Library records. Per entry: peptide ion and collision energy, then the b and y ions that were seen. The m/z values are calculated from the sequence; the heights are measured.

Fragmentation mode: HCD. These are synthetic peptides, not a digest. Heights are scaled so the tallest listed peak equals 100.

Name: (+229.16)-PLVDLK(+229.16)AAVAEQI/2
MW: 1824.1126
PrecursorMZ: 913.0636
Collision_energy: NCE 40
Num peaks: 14
440.307 49 b2
539.375 29 b3
562.876 40 b6^2+
598.394 63 b7^2+
633.913 100 b8^2+
654.402 76 b4
683.447 53 b9^2+
718.966 29 b10^2+
767.486 18 b5
783.487 30 b11^2+
847.516 12 b12^2+
1124.744 6 b6
1171.725 8 y9
1266.819 7 b8

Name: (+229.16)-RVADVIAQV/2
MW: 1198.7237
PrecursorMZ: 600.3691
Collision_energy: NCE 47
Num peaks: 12
118.086 3 y1
246.145 1 y2
336.206 100 b4^2+
385.740 12 b5^2+
386.271 4 b1
442.282 6 b6^2+
477.800 2 b7^2+
556.377 2 b3
671.404 53 b4
770.472 13 b5
883.556 4 b6
954.593 1 b7

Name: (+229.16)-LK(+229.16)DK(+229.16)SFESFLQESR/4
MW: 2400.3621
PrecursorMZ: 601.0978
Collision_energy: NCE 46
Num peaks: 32
175.119 59 y1
262.151 100 y2
343.254 18 b1
350.760 6 b2^2+
391.194 16 y3
391.604 3 b4^3+
408.273 50 b3^2+
420.615 8 b5^3+
469.637 7 b6^3+
512.652 38 b7^3+
519.252 26 y4
541.662 35 b8^3+
586.902 3 b4^2+
590.685 11 b9^3+
615.293 3 y10^2+
628.380 2 b10^3+
630.418 3 b5^2+
632.336 27 y5
700.512 2 b2
703.952 8 b6^2+
743.091 2 b13^3+
768.474 23 b7^2+
779.405 12 y6
811.990 21 b8^2+
815.539 13 b3
851.436 2 y12^2+
866.437 31 y7
885.524 7 b9^2+
995.479 8 y8
1030.065 2 y13^2+
1142.548 7 y9
1229.580 11 y10

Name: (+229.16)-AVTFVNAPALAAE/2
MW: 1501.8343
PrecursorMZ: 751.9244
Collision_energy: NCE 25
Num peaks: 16
148.060 13 y1
219.098 18 y2
290.135 12 y3
400.276 4 b2
403.219 9 y4
501.323 4 b3
571.309 36 y6
642.346 5 y7
648.392 11 b4
747.460 21 b5
756.389 1 y8
861.503 22 b6
932.540 100 b7
1100.630 19 b9
1213.714 6 b10
1284.751 2 b11

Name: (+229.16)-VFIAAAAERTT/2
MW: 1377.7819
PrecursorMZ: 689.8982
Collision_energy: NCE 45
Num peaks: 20
120.066 6 y1
221.113 9 y2
329.239 100 b1
360.188 14 y7^2+
377.214 22 y3
476.307 71 b2
506.257 3 y4
577.294 3 y5
579.845 2 b9^2+
589.391 37 b3
648.331 3 y6
660.428 47 b4
719.368 4 y7
731.465 37 b5
790.405 8 y8
802.502 17 b6
873.540 5 b7
903.489 6 y9
1002.582 3 b8
1050.558 8 y10

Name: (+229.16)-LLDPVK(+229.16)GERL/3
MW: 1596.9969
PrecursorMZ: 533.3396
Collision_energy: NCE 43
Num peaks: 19
132.102 2 y1
288.203 10 y2
343.254 33 b1
416.266 2 y5^2+
417.246 1 y3
456.338 19 b2
465.800 1 y6^2+
474.267 4 y4
514.327 87 y7^2+
562.876 6 b6^2+
571.365 100 b3
571.840 3 y8^2+
591.387 2 b7^2+
628.382 4 y9^2+
655.908 4 b8^2+
668.418 3 b4
767.486 2 b5
831.525 1 y5
1027.646 4 y7

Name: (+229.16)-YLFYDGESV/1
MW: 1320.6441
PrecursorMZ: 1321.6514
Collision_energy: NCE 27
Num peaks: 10
393.234 25 b1
506.318 40 b2
653.386 50 b3
669.273 2 y6
816.449 29 b4
929.425 3 y8
931.476 100 b5
988.498 12 b6
1117.540 44 b7
1204.572 23 b8

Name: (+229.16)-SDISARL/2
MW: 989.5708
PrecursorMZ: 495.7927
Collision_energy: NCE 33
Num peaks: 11
132.102 15 y1
288.203 4 y2
317.202 4 b1
430.245 100 b6^2+
432.229 88 b2
446.272 29 y4
545.313 56 b3
559.356 67 y5
632.345 41 b4
674.383 11 y6
703.382 52 b5

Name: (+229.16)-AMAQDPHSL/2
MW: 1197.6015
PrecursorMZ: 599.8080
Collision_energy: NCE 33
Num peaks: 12
110.071 8 immonium H
219.134 1 y2
301.207 3 b1
356.193 8 y3
432.248 4 b2
453.246 31 y4
490.745 14 b7^2+
503.285 4 b3
534.261 9 b8^2+
631.344 6 b4
746.370 100 b5
843.423 6 b6

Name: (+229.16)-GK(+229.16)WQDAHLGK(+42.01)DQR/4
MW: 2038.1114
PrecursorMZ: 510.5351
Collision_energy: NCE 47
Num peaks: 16
175.119 15 y1
287.192 2 b1
303.178 32 y2
322.728 6 b2^2+
415.768 6 b3^2+
418.204 4 y3
448.241 1 y7^2+
479.797 9 b4^2+
537.311 100 b5^2+
572.829 12 b6^2+
588.310 3 y4
641.359 1 b7^2+
645.331 24 y5
758.416 14 y6
895.474 1 y7
1073.614 3 b5